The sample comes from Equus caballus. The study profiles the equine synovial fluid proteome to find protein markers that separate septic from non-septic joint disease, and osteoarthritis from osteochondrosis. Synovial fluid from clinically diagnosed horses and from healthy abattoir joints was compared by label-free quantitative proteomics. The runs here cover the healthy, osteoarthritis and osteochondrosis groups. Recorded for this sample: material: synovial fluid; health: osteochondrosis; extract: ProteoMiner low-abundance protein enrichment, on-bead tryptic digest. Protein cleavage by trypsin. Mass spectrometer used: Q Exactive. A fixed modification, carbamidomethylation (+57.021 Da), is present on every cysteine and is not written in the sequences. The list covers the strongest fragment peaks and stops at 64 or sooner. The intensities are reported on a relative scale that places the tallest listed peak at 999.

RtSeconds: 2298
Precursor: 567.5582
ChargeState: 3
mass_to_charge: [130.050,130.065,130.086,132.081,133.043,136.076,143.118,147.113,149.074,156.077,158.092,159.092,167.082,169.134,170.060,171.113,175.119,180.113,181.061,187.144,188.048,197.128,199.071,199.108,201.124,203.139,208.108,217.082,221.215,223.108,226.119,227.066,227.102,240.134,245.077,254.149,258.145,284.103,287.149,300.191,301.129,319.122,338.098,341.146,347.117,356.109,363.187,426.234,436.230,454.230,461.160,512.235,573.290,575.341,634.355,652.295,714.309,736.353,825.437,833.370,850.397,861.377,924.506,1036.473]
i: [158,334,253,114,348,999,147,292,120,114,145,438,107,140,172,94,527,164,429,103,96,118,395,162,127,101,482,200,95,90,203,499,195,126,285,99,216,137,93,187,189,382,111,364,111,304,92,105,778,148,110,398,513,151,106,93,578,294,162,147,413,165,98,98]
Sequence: EDEMCWNYHGGFR, very high, 99%
Share of listed intensity explained: 41%
Bond coverage: 7 of 12
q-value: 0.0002
Protein match: EGF-containing fibulin-like extracellular matrix protein 1 (EFEMP1, F6PVG3)
Protein positions: 467-479
Protein's organism: Equus caballus
Identified fragments:
133.04,imm. C(cam)
136.08,imm. Y
158.09,y1-NH3
159.09,imm. W
175.12,y1
217.08,a2
227.07,b2-H2O
245.08,b2
287.15,y5(2+)
356.11,b3-H2O
436.23,y4
461.16,int. CWN
573.29,y5
736.35,y6
833.37,y7-NH3
850.40,y7
1036.47,y8